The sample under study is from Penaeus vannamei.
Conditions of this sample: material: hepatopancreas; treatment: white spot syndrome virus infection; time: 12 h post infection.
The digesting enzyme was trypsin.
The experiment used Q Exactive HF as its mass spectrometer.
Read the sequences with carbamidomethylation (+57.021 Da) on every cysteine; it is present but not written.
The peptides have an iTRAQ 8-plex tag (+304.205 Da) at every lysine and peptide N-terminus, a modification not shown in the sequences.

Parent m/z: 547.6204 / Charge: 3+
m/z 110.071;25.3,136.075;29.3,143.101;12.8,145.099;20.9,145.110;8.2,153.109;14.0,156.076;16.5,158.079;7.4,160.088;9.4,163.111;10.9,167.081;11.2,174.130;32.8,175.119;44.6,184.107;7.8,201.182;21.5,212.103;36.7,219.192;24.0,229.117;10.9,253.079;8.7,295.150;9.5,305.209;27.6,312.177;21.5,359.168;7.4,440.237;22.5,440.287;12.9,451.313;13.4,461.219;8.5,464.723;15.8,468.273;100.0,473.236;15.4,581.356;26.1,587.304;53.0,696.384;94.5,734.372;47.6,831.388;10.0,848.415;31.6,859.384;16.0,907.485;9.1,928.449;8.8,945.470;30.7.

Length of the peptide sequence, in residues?
The peptide has 10 residues.

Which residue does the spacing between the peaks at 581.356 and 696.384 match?
The interval measures 115.028 and matches aspartate (D), residue mass 115.027.

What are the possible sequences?
- YLDPNFFQHR, probability 99%

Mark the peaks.
* 468.273 = b1
* 696.384 = b3
* 587.304 = y4
* 734.372 = y5
* 175.119 = y1
* 212.103 = internal-PN
* 848.415 = y6
* 945.470 = y7
* 136.075 = Imm-Y
* 581.356 = b2
* 110.071 = Imm-H
* 440.237 = y3
* 312.177 = y2
* 464.723 = y7-NH3++
* 473.236 = y7++
* 440.287 = a1
* 229.117 = internal-LD
* 831.388 = y6-NH3
* 295.150 = y2-NH3
* 907.485 = b5
* 928.449 = y7-NH3
* 184.107 = internal-PN-CO
* 359.168 = internal-PNF

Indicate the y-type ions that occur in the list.
y1, y2, y3, y4, y5, y6 and y7.

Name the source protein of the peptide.
Transmembrane 9 superfamily member (C7M84_004353, A0A423TKP8), residues 202 to 211.

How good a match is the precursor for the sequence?
The deviation from the calculated m/z of 547.6211 is -1.2 ppm.

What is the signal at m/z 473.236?
m/z 473.236 corresponds to y7++, i.e. the last 7 residues (PNFFQHR), charge 2+.